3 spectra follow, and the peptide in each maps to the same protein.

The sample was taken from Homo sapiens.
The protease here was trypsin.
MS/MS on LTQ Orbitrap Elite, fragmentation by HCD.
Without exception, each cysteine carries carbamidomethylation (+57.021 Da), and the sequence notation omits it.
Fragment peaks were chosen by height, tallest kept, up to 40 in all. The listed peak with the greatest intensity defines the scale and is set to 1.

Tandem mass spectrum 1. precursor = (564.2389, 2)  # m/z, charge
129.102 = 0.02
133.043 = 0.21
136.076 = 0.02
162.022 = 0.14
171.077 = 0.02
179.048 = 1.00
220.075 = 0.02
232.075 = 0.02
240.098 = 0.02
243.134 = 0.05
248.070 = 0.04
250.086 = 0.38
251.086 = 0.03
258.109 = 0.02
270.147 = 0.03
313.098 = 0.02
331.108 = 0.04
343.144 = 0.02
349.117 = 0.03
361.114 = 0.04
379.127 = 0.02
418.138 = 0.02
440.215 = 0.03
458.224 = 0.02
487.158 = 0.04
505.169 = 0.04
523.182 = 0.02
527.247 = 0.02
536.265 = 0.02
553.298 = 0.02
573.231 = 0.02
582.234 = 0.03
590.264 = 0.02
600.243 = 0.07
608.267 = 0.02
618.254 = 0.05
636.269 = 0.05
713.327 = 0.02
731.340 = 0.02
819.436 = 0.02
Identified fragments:
y(1): 179.048
y(2): 250.086
a(1): 133.043
b(6): 636.269
b(6)-H2O: 618.254
internal-LE: 243.134
y(3)-H2O: 361.114
b(3)-H2O: 331.108
b(5)-H2O: 505.169
b(2): 248.070
b(3): 349.117
a(6): 608.267
b(5): 523.182
b(4)-H2O: 418.138
b(7)-H2O: 731.340
y(3): 379.127
a(2): 220.075
y(2)-H2O: 232.075
Sequence: CSTSSLLEAC 99%

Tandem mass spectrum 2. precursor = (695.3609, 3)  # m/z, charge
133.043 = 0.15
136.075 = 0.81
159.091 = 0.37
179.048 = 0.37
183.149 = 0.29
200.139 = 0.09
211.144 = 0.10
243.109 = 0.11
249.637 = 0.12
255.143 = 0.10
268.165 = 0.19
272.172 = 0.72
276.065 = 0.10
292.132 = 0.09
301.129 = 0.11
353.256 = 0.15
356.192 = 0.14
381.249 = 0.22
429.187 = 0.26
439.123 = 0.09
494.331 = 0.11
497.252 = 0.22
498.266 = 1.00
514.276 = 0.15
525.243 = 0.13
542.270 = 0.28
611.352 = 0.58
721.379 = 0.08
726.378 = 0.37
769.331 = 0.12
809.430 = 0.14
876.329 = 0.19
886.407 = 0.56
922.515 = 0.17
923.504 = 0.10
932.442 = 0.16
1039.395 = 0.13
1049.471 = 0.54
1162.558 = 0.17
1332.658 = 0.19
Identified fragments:
y(4): 498.266
imm. Y: 136.075
y(2): 272.172
y(5): 611.352
y(7): 886.407
y(8): 1049.471
imm. W: 159.091
y(6): 726.378
internal-IP-CO: 183.149
b(5): 542.270
b(4): 429.187
internal-IPIG: 381.249
y(11): 1332.658
internal-PIG: 268.165
b(9): 922.515
y(9): 1162.558
a(5): 514.276
imm. C(cam): 133.043
b(8): 809.430
y(8)²⁺: 525.243
y(4)²⁺: 249.637
internal-WN: 301.129
internal-PIGLL: 494.331
y(2)-NH3: 255.143
internal-CD: 276.065
internal-IP: 211.144
Sequence: AGWNIPIGLLYCDLPEPR 99%

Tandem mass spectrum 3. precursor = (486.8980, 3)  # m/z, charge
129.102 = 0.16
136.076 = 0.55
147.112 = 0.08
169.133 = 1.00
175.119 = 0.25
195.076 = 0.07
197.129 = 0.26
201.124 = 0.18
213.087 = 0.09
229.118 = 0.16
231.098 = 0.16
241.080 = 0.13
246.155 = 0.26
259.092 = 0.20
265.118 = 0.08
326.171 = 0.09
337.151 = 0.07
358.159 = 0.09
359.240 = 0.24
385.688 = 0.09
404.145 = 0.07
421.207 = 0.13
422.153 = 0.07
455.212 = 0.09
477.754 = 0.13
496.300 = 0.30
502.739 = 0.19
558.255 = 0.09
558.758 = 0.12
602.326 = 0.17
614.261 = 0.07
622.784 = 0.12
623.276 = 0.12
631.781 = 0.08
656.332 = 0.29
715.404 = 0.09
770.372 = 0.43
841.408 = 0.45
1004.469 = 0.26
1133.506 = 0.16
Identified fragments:
a(2): 169.133
imm. Y: 136.076
y(7): 841.408
y(6): 770.372
y(4): 496.300
y(5): 656.332
y(8): 1004.469
y(2): 246.155
b(2): 197.129
y(1): 175.119
y(3): 359.240
internal-EE: 259.092
y(8)²⁺: 502.739
internal-VE-CO: 201.124
internal-VE: 229.118
internal-EE-CO: 231.098
y(9): 1133.506
internal-EE-H2O: 241.080
y(7)²⁺: 421.207
y(10)-NH3²⁺: 623.276
y(10)-H2O²⁺: 622.784
y(9)-H2O²⁺+i: 558.758
internal-VEE: 358.159
y(6)²⁺: 385.688
y(9)-H2O²⁺: 558.255
b(3): 326.171
b(4): 455.212
y(10)²⁺: 631.781
internal-EEY-H2O: 404.145
internal-EEY: 422.153
Sequence: PVEEYANCHLAR 99%

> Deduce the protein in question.
Serotransferrin (TF, P02787).

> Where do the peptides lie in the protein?
AGWNIPIGLLYCDLPEPR (145-162), PVEEYANCHLAR (589-600), CSTSSLLEAC (684-693).

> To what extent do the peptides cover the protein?
The protein has 698 residues and they cover 40 of them (6%).